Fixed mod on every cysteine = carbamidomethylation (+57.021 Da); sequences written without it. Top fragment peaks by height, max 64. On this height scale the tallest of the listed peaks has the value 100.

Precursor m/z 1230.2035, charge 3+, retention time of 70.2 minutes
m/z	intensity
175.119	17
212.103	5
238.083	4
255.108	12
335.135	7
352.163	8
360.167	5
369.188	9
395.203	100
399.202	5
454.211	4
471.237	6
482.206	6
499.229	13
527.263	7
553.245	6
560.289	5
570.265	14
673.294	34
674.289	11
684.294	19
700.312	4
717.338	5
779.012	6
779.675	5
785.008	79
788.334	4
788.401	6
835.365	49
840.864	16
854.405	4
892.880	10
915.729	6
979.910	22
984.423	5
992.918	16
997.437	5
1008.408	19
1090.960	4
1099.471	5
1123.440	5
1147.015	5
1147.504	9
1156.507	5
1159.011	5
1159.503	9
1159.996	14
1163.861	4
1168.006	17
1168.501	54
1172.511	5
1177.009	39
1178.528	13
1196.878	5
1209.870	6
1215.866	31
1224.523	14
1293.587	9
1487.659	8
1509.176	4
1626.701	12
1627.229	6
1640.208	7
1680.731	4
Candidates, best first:
#1 [Carbamyl]-GGPPFAFVEFEDPRDAEDAVYGRDGYDYDGYR - 90%
Chemical formula: C165H222N42O56
Theoretical neutral mass: 3687.5815 Da
Bond coverage: 14 of 31
From protein: Serine/arginine-rich splicing factor 1 (SRSF1, Q07955)
Protein's organism: Homo sapiens
Peak labels:
y1	175.119
b3	255.108
b4	352.163
DPR internal	369.188
y3	395.203
GPPF internal	399.202
a5	471.237
b5	499.229
PPFAF internal	560.289
b6	570.265
y5	673.294
PRDAED internal	684.294
b7	717.338
y14 2+	835.365
y15 2+	892.880
y17 2+	992.918
y8	1008.408
y9	1123.440
b21-H2O 2+	1168.006
b21-NH3 2+	1168.501
b21 2+	1177.009
precursor-NH3 3+	1224.523

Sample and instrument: Material from Homo sapiens was analysed. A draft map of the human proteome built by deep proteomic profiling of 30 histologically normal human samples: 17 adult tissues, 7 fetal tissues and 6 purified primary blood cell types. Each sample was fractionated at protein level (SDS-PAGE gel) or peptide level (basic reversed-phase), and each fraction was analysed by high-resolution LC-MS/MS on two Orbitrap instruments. Experimental condition: clinical group: histologically normal; time: fetal; material: ovary; extract: basic reversed-phase peptide fractionation; method: basic reversed-phase fractionation, LTQ Orbitrap Elite; fraction: 11. Digestion of the proteins employed trypsin. Fragmentation was done with HCD.